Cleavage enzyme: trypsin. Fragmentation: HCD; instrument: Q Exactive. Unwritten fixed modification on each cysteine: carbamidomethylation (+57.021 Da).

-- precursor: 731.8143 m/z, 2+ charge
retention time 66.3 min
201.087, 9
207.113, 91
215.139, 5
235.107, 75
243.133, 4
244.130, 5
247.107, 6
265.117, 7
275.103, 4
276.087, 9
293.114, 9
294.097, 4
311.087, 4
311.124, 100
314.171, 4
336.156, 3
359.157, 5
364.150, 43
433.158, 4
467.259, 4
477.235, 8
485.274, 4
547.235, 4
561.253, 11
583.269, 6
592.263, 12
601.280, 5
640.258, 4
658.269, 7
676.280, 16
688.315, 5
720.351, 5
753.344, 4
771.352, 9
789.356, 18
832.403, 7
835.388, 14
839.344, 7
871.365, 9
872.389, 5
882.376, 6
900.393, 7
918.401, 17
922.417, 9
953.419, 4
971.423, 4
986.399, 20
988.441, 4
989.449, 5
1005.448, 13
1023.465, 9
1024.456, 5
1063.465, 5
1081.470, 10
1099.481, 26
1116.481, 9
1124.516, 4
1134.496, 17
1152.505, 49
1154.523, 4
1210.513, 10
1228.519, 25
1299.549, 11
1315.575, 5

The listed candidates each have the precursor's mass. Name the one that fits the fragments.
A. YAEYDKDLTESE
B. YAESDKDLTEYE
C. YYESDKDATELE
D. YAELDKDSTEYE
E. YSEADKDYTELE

Answer: D
The counts of b and y ions that match are 6 for A, 10 for B, 2 for C, 16 for D and 2 for E.

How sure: 0.99
Identified fragments: [(201.087, "internal AE"), (207.113, "a2"), (215.139, "internal EL-CO"), (235.107, "b2"), (243.133, "internal EL"), (244.130, "internal DK"), (293.114, "y2-H2O"), (311.124, "y2"), (314.171, "internal AEL"), (336.156, "a3"), (359.157, "internal DKD"), (364.150, "b3"), (433.158, "internal DSTE"), (477.235, "b4"), (592.263, "b5"), (720.351, "b6"), (835.388, "b7"), (871.365, "y7"), (922.417, "b8"), (986.399, "y8"), (1005.448, "b9-H2O"), (1023.465, "b9"), (1081.470, "y9-H2O"), (1099.481, "y9"), (1124.516, "a10"), (1134.496, "b10-H2O"), (1152.505, "b10"), (1210.513, "y10-H2O"), (1228.519, "y10"), (1299.549, "y11"), (1315.575, "b11")]